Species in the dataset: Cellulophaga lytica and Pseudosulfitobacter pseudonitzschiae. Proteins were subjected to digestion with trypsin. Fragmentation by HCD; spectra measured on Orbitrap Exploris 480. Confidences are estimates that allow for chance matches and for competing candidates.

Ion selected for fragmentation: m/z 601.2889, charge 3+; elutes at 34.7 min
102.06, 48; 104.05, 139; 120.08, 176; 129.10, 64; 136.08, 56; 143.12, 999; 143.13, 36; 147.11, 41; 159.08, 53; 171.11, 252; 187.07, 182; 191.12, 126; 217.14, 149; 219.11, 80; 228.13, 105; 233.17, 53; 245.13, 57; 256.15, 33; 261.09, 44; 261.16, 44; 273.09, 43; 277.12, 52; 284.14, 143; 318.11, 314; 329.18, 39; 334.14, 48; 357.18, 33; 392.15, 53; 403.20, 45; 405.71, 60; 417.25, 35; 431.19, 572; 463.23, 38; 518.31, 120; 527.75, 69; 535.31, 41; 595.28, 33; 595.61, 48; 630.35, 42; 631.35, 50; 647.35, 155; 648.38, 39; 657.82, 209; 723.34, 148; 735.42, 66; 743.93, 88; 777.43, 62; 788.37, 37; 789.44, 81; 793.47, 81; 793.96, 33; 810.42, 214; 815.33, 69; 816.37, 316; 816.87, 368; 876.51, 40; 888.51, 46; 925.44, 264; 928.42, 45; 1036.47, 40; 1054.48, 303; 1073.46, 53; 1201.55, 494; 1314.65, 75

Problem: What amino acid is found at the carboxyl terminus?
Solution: That is lysine (K).

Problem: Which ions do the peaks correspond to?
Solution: {"y1": 147.11, "y3": 417.25, "y4": 518.31, "y5": 647.35, "y6": 810.42, "y6^2+": 405.71, "y7": 925.44, "y7^2+": 463.23, "y8": 1054.48, "y8^2+": 527.75, "y9": 1201.55, "y10^2+": 657.82, "y11^2+": 723.34, "y13^2+": 816.37, "b2": 171.11, "b3": 228.13, "b4": 357.18, "y1-H2O": 129.10, "y8-H2O": 1036.47, "a2": 143.12, "a4": 329.18, "prec-H2O^3+": 595.28, "prec-NH3^3+": 595.61, "internal GE-CO": 159.08, "internal GE": 187.07, "internal MI-CO": 217.14, "internal IF-CO": 233.17, "internal MI": 245.13, "internal EM": 261.09, "internal IF": 261.16, "internal FE": 277.12, "internal GEM": 318.11, "internal FED": 392.15, "internal LGEM": 431.19, "immonium E": 102.06, "immonium M": 104.05, "immonium F": 120.08, "immonium Y": 136.08, "y13^2+ isotope": 816.87}

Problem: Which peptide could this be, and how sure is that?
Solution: GLGEMIFEDYETNRK, probability 99%

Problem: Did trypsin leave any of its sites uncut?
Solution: Missed sites: 1, after R14.

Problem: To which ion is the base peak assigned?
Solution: At m/z 143.12 the ion is a2, which denotes the first 2 residues (GL), charge 1+, minus CO.

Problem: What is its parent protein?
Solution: VWFA domain-containing protein (Celly_2531, F0RIK4, Cellulophaga lytica), residues 356 to 370.

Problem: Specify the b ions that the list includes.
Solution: b2, b3 and b4.